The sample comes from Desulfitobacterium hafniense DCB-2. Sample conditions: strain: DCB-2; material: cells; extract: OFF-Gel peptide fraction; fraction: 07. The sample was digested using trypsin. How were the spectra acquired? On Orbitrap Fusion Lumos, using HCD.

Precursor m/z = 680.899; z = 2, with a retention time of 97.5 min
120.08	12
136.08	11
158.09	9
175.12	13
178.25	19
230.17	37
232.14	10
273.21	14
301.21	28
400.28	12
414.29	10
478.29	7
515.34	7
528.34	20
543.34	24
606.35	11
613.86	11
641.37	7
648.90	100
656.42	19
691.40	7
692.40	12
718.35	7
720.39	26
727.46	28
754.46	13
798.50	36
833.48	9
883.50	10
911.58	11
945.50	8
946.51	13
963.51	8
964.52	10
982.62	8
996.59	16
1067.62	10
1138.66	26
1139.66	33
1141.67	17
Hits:
* [TMT6plex]-ALELAALAM[Oxidation]GR, probability 0.99
PTMs: a TMT 6/10/11-plex tag on the N-terminus and oxidation on M9
Calculated monoisotopic mass: 1359.7747 Da
Bonds covered: 10 of 10
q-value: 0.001
Neutral mass: 1359.783 Da
Order not shown by the fragments: none
Peak assignments: 648.90 [prec-CH4SO^2] | 230.17 [whole tag] | 798.50 [b6] | 727.46 [b5] | 301.21 [b1] | 543.34 [b3] | 656.42 [b4] | 996.59 [y10-CH4SO] | 273.21 [a1] | 754.46 [y8-CH4SO] | 175.12 [y1] | 911.58 [b7] | 232.14 [y2] | 414.29 [b2] | 883.50 [y9-CH4SO] | 158.09 [y1-NH3] | 982.62 [b8] | 641.37 [y7-CH4SO] | 515.34 [a3]